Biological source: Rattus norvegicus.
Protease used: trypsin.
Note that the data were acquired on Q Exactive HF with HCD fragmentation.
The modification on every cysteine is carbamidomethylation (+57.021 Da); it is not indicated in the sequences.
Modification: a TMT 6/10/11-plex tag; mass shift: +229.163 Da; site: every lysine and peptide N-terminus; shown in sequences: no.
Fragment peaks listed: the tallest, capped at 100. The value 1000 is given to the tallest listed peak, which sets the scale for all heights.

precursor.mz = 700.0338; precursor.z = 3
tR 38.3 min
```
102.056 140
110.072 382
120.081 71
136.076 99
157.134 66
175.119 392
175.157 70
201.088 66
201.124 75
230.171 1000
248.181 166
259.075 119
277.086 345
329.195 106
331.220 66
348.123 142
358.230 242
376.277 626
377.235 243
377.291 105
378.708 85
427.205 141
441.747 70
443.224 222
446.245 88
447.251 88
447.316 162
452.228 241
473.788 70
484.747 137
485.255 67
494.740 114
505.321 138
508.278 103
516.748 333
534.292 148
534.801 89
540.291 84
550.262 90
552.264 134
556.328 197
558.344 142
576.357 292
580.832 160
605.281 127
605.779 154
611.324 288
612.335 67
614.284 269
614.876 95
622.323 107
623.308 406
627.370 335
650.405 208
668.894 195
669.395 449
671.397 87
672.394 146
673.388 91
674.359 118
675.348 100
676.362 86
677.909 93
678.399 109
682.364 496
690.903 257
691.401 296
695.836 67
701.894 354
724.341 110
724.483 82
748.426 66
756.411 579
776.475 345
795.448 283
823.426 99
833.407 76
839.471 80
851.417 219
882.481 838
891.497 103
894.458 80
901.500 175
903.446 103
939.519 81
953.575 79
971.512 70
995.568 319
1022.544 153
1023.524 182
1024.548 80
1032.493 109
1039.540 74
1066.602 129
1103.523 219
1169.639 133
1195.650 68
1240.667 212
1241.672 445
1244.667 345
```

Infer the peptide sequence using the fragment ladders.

The precursor sits at m/z 700.0338 with charge 3+, so the neutral mass is 2097.080 Da.

Stepping through the y ions from the C-terminus, beginning from water plus a proton (19.018):
y1 175.119: +156.101 = R
y3 427.205: +252.086 = tentatively D + H, order unknown
y4 540.291: +113.086 = L/I
y5 611.324: +71.033 = A
y6 682.364: +71.040 = A
y7 795.448: +113.084 = L/I
y8 882.481: +87.033 = S
y9 995.568: +113.087 = L/I
y10 1066.602: +71.034 = A
y11 1195.650: +129.048 = E
From the last y ion to the whole peptide (MH+): 902.44 = residues left unassigned

b series (read from the N-terminus; start 1.007, a proton):
b1 358.230: +357.223 = Q with the terminal +229.16
b3 556.328: +198.098 = tentatively P + T, order unknown
b4 627.370: +71.042 = A
b5 756.411: +129.041 = E
b6 903.446: +147.035 = M(+15.99)
b7 1032.493: +129.047 = E
b8 1103.523: +71.030 = A

Combined: Q<198.098>AEM[Oxidation]EALSLAAL<252.086>R. These steps give only the mass of each gap. I and L are not distinguished.

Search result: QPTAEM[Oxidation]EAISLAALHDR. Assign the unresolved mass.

Gap 198.098 -> PT (198.100)
Gap 252.086 -> HD (252.086)
Calculated mass 2097.073 Da; observed 2097.080 Da.

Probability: 99%
Fragment assignments:
175.119  y1
427.205  y3
540.291  y4
611.324  y5
682.364  y6
795.448  y7
882.481  y8
441.747  y8++
995.568  y9
1066.602  y10
1195.650  y11
358.230  b1
556.328  b3
627.370  b4
756.411  b5
903.446  b6
1032.493  b7
1103.523  b8
348.123  internal AEM[Oxidation]
102.056  immonium E
110.072  immonium H
230.171  intact tag
Another precursor seems to contribute: FMDTVAEK/2 at m/z 699.89, with y1 376.277, y2 505.321, b2 508.278, y3 576.357, b3 623.308, y5 776.475, b5 823.426, y6 891.497, b6 894.458, y7 1022.544